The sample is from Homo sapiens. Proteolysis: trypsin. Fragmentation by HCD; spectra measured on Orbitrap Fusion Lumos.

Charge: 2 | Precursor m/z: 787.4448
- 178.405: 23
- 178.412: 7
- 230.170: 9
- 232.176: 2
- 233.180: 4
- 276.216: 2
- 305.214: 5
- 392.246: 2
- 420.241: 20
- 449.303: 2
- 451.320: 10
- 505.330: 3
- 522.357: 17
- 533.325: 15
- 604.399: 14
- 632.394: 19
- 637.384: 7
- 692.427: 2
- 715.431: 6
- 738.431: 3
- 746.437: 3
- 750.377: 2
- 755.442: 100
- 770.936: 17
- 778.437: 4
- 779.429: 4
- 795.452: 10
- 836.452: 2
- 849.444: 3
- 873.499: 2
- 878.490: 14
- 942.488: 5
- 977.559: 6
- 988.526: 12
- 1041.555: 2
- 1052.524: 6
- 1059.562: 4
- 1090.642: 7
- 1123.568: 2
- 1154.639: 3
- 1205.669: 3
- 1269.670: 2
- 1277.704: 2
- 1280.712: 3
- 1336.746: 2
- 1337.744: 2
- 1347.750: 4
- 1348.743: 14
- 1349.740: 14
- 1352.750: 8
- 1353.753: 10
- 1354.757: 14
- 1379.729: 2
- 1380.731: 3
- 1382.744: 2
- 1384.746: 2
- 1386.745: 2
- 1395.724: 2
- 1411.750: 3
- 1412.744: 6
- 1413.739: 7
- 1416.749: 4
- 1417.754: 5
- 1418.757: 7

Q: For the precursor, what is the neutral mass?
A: Multiplying (m/z − 1.00728) by 2 gives a neutral mass of 1572.875 Da.

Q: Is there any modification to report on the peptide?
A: Yes, the peptide is modified: a TMTpro tag on the N-terminus, oxidation on M4 and a TMTpro tag on K9.

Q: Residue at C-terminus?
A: Lysine, K.

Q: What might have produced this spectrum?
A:
  [TMTpro]-DLVM[Oxidation]GTDAK[TMTpro] (99%)

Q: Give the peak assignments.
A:
ion	m/z
precursor-64^2+	755.44
b1	420.24
b3	632.39
y2	522.36
b2	533.33
a3	604.40
y6-64	878.49
b7-64	988.53
y1	451.32
y5	795.45
y8-64	1090.64
y3	637.38
b7	1052.52
b4-64	715.43
y7-64	977.56
y6	942.49
whole tag	305.21
b4	779.43
precursor-18^2+	778.44
b8-64	1059.56
y8	1154.64
a2	505.33
y4	738.43
a1	392.25
b5	836.45
y7	1041.56
b8	1123.57
b6-64	873.50

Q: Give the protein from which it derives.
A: Sterol regulatory element-binding protein 2 (SREBF2, Q12772), residues 355 to 363.

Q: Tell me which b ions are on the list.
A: b1, b2, b3, b4, b5, b7 and b8.